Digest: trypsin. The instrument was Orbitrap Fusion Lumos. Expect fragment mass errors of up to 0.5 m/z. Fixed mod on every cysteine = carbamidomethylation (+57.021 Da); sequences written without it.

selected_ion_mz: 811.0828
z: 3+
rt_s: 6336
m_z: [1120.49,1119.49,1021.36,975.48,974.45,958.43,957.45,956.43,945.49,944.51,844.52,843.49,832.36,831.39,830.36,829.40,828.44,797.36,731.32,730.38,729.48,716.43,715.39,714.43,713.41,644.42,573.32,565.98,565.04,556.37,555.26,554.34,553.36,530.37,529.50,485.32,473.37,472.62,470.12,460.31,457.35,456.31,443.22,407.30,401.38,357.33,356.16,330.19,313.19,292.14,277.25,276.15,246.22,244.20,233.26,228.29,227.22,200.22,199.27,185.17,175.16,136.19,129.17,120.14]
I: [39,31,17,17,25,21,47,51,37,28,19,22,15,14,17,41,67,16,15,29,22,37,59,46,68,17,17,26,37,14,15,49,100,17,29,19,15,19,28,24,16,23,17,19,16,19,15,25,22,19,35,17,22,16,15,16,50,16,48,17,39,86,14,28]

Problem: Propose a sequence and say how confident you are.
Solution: LLEEPSQFIAALYQDCPPLAR
Confidence: near certain

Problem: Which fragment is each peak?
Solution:
120.14	F immonium
136.19	Y immonium
175.16	y1
199.27	a2
227.22	b2
246.22	y2
277.25	y5^2+
356.16	b3
357.33	y6^2+
456.31	y4
485.32	b4
553.36	y5
554.34	y5 isotope
565.04	b10^2+
713.41	y6
729.48	b13-H2O^2+
797.36	b7
828.44	y7
829.40	y7 isotope
944.51	b8
956.43	y8
1119.49	y9

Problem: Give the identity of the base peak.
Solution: The ion y5 gives the peak at m/z 553.36; it corresponds to the last 5 residues (PPLAR), charge 1+.

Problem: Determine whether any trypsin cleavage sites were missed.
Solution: No site was missed.